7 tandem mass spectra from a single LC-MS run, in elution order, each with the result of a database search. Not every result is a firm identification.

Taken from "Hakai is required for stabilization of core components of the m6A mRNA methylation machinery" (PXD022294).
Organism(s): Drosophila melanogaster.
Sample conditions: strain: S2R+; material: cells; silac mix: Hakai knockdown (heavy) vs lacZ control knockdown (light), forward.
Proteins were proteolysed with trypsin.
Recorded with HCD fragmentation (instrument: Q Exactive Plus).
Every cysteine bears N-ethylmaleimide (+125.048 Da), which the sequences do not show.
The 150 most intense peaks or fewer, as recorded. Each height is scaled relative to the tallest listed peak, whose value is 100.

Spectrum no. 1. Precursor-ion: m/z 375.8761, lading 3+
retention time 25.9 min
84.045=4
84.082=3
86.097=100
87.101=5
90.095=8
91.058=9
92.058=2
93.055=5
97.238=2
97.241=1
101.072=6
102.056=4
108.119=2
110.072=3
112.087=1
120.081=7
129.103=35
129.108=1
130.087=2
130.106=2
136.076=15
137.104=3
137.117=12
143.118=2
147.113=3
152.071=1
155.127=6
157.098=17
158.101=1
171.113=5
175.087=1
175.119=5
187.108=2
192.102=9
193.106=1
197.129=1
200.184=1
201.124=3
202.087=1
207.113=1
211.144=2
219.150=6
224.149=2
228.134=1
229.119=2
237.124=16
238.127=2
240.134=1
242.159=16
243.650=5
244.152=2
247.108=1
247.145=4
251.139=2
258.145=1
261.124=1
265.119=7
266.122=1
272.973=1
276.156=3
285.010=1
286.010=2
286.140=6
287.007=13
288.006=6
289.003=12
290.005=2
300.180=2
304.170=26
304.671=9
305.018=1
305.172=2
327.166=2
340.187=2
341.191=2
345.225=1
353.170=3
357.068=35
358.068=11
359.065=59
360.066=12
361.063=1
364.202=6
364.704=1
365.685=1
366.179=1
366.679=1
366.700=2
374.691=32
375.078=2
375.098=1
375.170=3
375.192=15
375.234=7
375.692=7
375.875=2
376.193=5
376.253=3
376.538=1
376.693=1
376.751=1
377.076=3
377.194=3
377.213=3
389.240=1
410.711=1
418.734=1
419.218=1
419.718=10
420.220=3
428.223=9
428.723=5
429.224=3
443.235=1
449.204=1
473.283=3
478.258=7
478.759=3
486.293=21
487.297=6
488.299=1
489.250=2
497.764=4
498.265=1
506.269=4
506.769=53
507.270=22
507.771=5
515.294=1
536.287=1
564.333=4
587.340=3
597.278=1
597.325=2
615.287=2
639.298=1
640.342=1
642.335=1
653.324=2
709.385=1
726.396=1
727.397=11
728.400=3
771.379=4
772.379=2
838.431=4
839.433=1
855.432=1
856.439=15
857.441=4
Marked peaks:
84.045 imm E-18
86.097 imm L/I
87.101 imm L/I+i
102.056 imm E
136.076 imm Y
137.117 y1-18
143.118 a2
155.127 y1
171.113 b2
224.149 y2-18
242.159 y2
286.140 internal GVE
364.202 y6^2
364.704 y6^2+i
375.875 parent^3
419.718 y7-18^2
420.220 y7-18^2+i
428.223 y4
429.224 internal EYK[+8.0142]
449.204 internal GVEY
478.258 y8^2
478.759 y8^2+i
497.764 y9-18^2
498.265 y9-18^2+i
506.769 y9^2
507.270 y9^2+i
507.771 y9^2+2i
564.333 y5
709.385 y6-18
727.397 y6
728.400 y6+i
838.431 y7-18
839.433 y7-18+i
856.439 y7
857.441 y7+i
Plausible peptides:
#1 IGVEYK[+8.0142]GESK[+8.0142] | firm, 99%
Modifications: a heavy SILAC label on K6 and a heavy SILAC label on K10
Calculated monoisotopic mass: 1124.6048 Da
Precursor mass error: +1.4 ppm

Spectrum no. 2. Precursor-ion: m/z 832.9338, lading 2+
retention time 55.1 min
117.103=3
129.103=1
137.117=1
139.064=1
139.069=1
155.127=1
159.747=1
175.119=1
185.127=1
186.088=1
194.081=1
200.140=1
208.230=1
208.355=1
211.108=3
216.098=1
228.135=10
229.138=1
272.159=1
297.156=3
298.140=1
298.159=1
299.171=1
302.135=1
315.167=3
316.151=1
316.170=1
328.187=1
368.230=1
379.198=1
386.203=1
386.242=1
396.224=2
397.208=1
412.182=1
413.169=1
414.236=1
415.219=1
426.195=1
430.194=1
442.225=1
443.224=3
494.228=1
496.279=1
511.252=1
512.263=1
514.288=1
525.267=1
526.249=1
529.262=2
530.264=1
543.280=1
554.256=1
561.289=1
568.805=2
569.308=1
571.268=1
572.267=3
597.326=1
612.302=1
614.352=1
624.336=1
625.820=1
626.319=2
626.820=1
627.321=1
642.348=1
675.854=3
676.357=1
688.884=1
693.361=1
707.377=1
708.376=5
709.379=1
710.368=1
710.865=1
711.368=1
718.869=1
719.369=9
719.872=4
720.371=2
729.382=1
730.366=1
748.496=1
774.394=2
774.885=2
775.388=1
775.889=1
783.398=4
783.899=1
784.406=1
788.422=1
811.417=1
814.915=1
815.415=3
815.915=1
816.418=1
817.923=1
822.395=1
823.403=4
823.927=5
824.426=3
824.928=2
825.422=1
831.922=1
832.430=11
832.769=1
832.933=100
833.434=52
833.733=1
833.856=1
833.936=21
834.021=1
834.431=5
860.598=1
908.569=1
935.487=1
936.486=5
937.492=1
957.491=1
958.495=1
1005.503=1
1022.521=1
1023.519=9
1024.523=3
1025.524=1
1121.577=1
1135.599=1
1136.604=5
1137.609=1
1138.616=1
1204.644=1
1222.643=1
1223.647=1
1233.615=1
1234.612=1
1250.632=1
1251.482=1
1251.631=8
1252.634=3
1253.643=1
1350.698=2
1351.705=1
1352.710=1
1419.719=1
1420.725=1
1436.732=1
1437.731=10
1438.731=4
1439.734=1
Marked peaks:
185.127 y1
200.140 a2
211.108 b2-17
216.098 internal QS
228.135 b2
229.138 b2+i
272.159 y2
297.156 b3-18
298.140 b3-17
298.159 b3-18+i
302.135 internal SVD
315.167 b3
316.151 internal DLS
316.170 b3+i
328.187 internal VDL
386.203 y3
386.242 a4
396.224 b4-18
397.208 b4-17
414.236 b4
415.219 internal SVDL
426.195 y4-17
430.194 internal QSVD
443.224 y4
511.252 b5-18
512.263 y9^2
529.262 b5
530.264 b5+i
554.256 y5-18
568.805 y10^2
569.308 y10^2+i
572.267 y5
614.352 a6
624.336 b6-18
626.319 y11^2
626.820 y11^2+i
627.321 y11^2+2i
642.348 b6
675.854 y12^2
676.357 y12^2+i
708.376 y6
709.379 y6+i
710.368 y13-18^2
710.865 y13-18^2+i
719.369 y13^2
719.872 y13^2+i
720.371 y13^2+2i
729.382 b7
774.394 y14-18^2
774.885 y14-17^2
775.388 y14-17^2+i
775.889 y14-17^2+2i
783.398 y14^2
783.899 y14^2+i
784.406 y14^2+2i
823.403 y7
823.927 parent-18^2
824.426 parent-18^2+i
824.928 parent-18^2+2i
825.422 parent-18^2+3i
832.933 parent^2
833.434 parent^2+i
833.936 parent^2+2i
834.431 parent^2+3i
936.486 y8
937.492 y8+i
957.491 b9
958.495 b9+i
1005.503 y9-18
1023.519 y9
1024.523 y9+i
1025.524 y9+2i
1136.604 y10
1137.609 y10+i
1138.616 y10+2i
1222.643 b11
1223.647 b11+i
1233.615 y11-18
1234.612 y11-18+i
1251.631 y11
1252.634 y11+i
1253.643 y11+2i
1350.698 y12
1351.705 y12+i
1352.710 y12+2i
1419.719 y13-18
1420.725 y13-18+i
1437.731 y13
1438.731 y13+i
1439.734 y13+2i
Plausible peptides:
#1 VQSVDLSLDK[+8.0142]EGNSR[+10.0083] | firm, 99%
Modifications: a heavy SILAC label on K10 and a heavy SILAC label on R15
Calculated monoisotopic mass: 1663.8496 Da
Precursor mass error: +2.1 ppm
Source protein: FI21236p1 (rump, Q9VHC7)

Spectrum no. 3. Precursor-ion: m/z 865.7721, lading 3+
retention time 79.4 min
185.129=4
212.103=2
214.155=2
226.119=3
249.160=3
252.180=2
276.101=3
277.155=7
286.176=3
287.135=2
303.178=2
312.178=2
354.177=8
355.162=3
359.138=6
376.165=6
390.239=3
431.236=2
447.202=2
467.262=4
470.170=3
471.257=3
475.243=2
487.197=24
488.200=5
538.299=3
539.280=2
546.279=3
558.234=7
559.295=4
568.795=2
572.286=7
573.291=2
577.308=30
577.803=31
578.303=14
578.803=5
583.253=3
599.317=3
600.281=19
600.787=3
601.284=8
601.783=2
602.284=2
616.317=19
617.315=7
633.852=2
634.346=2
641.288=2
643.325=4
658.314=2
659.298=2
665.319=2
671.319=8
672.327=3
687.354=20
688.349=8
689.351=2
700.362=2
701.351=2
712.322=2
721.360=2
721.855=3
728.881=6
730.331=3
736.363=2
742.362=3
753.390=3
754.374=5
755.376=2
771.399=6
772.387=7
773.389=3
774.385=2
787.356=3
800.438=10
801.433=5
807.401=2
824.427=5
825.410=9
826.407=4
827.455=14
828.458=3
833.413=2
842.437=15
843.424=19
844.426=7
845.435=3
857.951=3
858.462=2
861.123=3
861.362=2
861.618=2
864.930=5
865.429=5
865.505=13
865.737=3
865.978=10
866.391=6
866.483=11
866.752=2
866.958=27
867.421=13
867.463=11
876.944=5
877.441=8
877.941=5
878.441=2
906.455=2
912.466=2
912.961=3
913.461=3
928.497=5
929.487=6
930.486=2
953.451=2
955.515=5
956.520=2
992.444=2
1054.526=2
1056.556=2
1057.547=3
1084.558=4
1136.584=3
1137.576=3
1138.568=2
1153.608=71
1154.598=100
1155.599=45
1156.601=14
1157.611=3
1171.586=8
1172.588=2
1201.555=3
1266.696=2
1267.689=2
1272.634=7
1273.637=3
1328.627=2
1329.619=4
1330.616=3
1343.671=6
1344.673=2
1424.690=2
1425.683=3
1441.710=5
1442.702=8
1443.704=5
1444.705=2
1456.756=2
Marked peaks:
185.129 b2
226.119 internal PGA
286.176 b3
287.135 internal TGQ
303.178 y2
354.177 internal PGAQ
355.162 internal AAPN[+0.9840]
431.236 y3
467.262 internal PGAQI
471.257 b5
538.299 internal PGAQIA
559.295 y5
568.795 y12-17^2
577.308 y12^2
599.317 b6
616.317 y6
617.315 y6+i
633.852 y13^2
687.354 y7
700.362 b7
753.390 b8-18
754.374 b8-17
755.376 b8-17+i
771.399 b8
800.438 y8
824.427 b9-18
825.410 b9-17
826.407 b9-17+i
842.437 b9
845.435 y17-64^2
877.441 y17^2
877.941 y17^2+i
878.441 y17^2+2i
912.961 y18^2
913.461 y18^2+i
928.497 y9
1054.526 b11
1056.556 y11
1136.584 y12-17
1153.608 y12
1201.555 b12
1266.696 y13
1267.689 y13+i
1329.619 b13
1330.616 b13+i
1424.690 b14-18
1425.683 b14-18+i
1442.702 b14
1443.704 b14+i
1444.705 b14+2i
Plausible peptides:
#1 AITGQQTAAPN[+0.9840]M[+15.9949]QIPGAQIAGGAQQR | fair, 80%
#2 AITGQQTAAPNM[+15.9949]Q[+0.9840]IPGAQIAGGAQQR | speculative, 5%
Source protein: Polyadenylate-binding protein (pAbp, P21187)

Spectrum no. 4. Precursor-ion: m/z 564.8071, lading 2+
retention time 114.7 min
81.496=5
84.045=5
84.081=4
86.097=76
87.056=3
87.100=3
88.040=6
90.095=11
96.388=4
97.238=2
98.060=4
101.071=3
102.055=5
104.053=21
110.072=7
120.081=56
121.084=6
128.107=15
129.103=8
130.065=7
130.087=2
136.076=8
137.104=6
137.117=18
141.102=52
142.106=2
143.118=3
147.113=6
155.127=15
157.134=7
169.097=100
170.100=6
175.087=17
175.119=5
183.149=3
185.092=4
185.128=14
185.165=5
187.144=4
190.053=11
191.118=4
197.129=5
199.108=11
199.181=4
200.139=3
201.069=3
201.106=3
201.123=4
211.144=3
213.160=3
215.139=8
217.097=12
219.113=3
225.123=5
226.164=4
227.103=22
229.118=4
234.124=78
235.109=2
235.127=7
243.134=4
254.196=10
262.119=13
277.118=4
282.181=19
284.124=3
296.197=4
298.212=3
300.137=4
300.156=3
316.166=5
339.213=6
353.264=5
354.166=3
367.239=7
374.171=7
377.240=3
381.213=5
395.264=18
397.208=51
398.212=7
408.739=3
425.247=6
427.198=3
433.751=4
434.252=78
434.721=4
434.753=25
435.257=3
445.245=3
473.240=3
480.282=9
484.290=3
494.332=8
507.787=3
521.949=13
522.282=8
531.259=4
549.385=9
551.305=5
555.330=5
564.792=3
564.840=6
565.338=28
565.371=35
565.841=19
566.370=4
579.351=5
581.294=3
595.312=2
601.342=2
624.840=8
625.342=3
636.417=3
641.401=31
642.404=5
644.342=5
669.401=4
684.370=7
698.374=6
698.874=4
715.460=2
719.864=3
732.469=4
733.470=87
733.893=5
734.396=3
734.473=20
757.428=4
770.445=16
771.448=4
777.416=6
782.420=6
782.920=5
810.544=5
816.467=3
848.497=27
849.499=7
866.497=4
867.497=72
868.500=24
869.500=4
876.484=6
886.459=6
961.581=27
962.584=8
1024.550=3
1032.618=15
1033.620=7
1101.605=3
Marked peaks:
84.045 imm E-18
86.097 imm L/I
87.056 a1
87.100 imm L/I+i
102.055 imm E
120.081 imm F
121.084 imm F+i
185.128 y1
234.124 a2
235.127 a2+i
262.119 b2
298.212 y2
374.171 internal FPE
395.264 y3
425.247 y7-18^2
434.252 y7^2
434.753 y7^2+i
435.257 y7^2+2i
473.240 internal PEFV
494.332 y4
507.787 y8^2
641.401 y5
642.404 y5+i
770.445 y6
771.448 y6+i
867.497 y7
868.500 y7+i
869.500 y7+2i
Plausible peptides:
#1 NFPEFVPLR[+10.0083] | firm, 99%
Modifications: a heavy SILAC label on R9
Calculated monoisotopic mass: 1127.6003 Da
Precursor mass error: -0.6 ppm
Source protein: V-type proton ATPase catalytic subunit A isoform 2 (Vha68-2, Q27331)

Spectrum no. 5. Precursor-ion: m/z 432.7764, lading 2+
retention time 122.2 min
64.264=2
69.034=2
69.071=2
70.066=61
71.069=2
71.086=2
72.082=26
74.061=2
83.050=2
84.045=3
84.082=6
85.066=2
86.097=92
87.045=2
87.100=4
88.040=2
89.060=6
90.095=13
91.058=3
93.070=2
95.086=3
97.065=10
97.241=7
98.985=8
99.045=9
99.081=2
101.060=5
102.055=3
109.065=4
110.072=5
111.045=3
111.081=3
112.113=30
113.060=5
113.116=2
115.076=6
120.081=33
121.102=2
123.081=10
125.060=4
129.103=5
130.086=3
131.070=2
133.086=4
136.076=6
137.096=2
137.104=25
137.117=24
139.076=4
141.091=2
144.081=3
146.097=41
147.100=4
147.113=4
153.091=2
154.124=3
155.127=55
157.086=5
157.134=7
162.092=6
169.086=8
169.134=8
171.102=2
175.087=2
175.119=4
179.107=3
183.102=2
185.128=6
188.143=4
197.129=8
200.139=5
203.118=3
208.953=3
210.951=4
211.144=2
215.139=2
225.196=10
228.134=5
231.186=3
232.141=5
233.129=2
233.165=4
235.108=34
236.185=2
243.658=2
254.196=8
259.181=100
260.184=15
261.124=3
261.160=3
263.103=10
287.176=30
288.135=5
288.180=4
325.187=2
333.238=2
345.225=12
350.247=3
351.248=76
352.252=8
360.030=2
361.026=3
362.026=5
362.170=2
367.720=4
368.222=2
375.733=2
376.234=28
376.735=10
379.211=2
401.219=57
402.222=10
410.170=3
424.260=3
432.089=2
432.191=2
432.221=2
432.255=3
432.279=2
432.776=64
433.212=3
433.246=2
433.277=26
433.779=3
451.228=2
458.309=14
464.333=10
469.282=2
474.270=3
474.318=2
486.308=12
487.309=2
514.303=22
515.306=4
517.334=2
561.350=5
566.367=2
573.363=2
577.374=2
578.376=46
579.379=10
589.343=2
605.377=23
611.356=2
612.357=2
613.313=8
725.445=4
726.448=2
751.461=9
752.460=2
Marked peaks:
70.066 imm P
71.069 imm P+i
72.082 imm V
86.097 imm L/I
87.100 imm L/I+i
120.081 imm F
137.117 y1-18
155.127 y1
236.185 y2-18
254.196 y2
333.238 y3-18
351.248 y3
352.252 y3+i
401.219 b3
402.222 b3+i
424.260 parent-17^2
432.776 parent^2
433.277 parent^2+i
433.779 parent^2+2i
464.333 y4
486.308 a4
487.309 a4+i
514.303 b4
515.306 b4+i
611.356 b5
Plausible peptides:
#1 SR[+10.0083]FLPVK[+8.0142] | good, 90%
Modifications: a heavy SILAC label on R2 and a heavy SILAC label on K7
Calculated monoisotopic mass: 863.5348 Da
Precursor mass error: +4.0 ppm

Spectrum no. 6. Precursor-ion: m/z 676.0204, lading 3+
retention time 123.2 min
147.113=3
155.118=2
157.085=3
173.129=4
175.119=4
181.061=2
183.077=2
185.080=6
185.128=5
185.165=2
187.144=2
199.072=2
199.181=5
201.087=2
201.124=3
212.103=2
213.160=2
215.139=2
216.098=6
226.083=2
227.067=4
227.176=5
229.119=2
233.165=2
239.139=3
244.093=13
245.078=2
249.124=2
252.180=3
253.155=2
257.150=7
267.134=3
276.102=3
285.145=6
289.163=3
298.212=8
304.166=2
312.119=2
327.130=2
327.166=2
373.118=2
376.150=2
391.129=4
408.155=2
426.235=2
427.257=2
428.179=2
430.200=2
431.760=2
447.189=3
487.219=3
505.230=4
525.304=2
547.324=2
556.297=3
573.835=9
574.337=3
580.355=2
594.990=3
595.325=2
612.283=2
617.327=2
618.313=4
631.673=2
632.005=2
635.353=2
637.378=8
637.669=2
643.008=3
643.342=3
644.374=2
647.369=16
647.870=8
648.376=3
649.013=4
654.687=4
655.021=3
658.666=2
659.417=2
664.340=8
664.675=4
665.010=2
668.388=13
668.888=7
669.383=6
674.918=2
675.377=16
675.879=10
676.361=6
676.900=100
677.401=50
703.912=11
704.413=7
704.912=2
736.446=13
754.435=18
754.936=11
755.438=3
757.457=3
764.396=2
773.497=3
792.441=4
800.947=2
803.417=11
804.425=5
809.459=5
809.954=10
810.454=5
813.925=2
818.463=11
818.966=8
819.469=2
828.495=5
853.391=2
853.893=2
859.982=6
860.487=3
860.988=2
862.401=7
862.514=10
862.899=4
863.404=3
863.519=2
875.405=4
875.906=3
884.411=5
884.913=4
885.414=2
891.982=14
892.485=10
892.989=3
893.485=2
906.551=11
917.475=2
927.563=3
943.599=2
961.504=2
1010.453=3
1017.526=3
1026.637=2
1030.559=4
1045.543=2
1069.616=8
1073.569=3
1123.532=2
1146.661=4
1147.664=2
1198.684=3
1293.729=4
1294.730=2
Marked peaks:
185.128 y1
216.098 a2
226.083 b2-18
227.067 b2-17
244.093 b2
298.212 y2
327.130 b3-64
373.118 b3-18
391.129 b3
427.257 y3
431.760 y7^2
556.297 y4
573.835 y10^2
574.337 y10^2+i
594.990 y15^3
595.325 y15^3+i
647.369 y11^2
647.870 y11^2+i
648.376 y11^2+2i
654.687 parent-64^3
655.021 parent-64^3+i
703.912 y12^2
704.413 y12^2+i
704.912 y12^2+2i
754.435 y13^2
754.936 y13^2+i
755.438 y13^2+2i
809.459 y14-18^2
809.954 y14-17^2
810.454 y14-17^2+i
818.463 y14^2
818.966 y14^2+i
819.469 y14^2+2i
859.982 y15-64^2
860.487 y15-64^2+i
860.988 y15-64^2+2i
862.514 y7
863.519 y7+i
891.982 y15^2
892.485 y15^2+i
892.989 y15^2+2i
893.485 y15^2+3i
1146.661 y10
1147.664 y10+i
1293.729 y11
1294.730 y11+i
Plausible peptides:
#1 DQM[+15.9949]QTLFGNIGK[+8.0142]IEEIR[+10.0083] | firm, 99%
Modifications: oxidation on M3, a heavy SILAC label on K12 and a heavy SILAC label on R17
Calculated monoisotopic mass: 2025.0320 Da
Precursor mass error: +3.6 ppm
Source protein: Splicing factor SRp54 (Srp54, O61646)

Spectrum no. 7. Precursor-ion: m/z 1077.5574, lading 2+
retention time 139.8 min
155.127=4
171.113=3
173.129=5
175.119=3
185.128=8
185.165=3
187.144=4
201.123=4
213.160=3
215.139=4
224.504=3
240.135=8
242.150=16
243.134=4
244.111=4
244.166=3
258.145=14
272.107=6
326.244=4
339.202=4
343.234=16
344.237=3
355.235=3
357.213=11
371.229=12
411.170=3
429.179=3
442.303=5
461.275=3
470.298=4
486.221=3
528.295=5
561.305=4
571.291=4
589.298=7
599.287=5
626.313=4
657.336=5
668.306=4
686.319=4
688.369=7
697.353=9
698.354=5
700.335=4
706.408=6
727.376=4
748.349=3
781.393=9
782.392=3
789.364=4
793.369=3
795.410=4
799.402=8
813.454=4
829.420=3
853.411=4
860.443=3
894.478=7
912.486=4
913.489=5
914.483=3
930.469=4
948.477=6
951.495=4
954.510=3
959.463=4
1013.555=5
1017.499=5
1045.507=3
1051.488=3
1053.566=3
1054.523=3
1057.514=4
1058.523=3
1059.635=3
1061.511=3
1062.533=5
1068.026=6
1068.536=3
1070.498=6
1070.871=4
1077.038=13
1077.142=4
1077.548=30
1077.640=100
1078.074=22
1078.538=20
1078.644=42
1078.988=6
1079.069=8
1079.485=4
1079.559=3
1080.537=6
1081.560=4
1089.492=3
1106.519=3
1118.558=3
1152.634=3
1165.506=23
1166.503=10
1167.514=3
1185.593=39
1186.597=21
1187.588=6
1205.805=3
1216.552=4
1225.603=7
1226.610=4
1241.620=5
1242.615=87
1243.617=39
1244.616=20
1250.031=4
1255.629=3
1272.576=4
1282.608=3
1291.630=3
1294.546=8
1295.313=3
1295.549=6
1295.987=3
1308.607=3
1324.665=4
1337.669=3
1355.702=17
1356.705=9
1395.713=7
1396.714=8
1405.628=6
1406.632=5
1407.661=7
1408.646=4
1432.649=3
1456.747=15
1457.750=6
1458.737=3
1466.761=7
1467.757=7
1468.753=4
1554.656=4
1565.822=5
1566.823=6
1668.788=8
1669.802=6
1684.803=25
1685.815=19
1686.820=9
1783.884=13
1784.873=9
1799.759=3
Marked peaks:
155.127 y1
171.113 internal GI
173.129 a2
185.165 internal IV-28
187.144 internal TI-28
201.123 b2
213.160 internal IV
215.139 internal TI
240.135 b3-18
243.134 internal LE
258.145 b3
339.202 internal IGPA
343.234 a4
344.237 a4+i
357.213 internal SGIV
371.229 b4
411.170 internal VCT-18
429.179 internal VCT
442.303 a5
470.298 b5
528.295 y4
657.336 y5
781.393 b7-18
782.392 b7-18+i
799.402 b7
894.478 b8-18
912.486 b8
930.469 y8
951.495 b9-18
1017.499 y9
1077.548 parent^2
1185.593 y11
1186.597 y11+i
1242.615 y12
1243.617 y12+i
1244.616 y12+2i
1355.702 y13
1356.705 y13+i
1456.747 y14
1457.750 y14+i
1684.803 y15
1685.815 y15+i
1686.820 y15+2i
1783.884 y16
1784.873 y16+i
Plausible peptides:
#1 LSGIVCTIGPASSSVEMLEK[+8.0142] | firm, 99%
Modifications: a heavy SILAC label on K20
Calculated monoisotopic mass: 2153.0839 Da
Precursor mass error: +7.6 ppm
Source protein: Pyruvate kinase (Pyk, O62619)